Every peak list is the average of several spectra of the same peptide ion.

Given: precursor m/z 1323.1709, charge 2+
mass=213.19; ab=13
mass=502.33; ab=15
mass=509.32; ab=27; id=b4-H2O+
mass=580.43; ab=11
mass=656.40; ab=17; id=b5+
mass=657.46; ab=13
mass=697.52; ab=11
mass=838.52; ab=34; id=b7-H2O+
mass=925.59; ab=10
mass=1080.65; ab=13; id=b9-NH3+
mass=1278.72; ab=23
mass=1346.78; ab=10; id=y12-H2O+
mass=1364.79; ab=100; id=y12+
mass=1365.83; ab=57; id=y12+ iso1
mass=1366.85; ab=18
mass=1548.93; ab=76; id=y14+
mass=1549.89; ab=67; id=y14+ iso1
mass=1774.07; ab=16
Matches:
- FTYDETVQIAISALQSVLQEDFK | 60%

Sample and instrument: Derived from Zea mays. The technique used to fragment the peptides was HCD. MS2 resolution: low (0.5 m/z tolerance).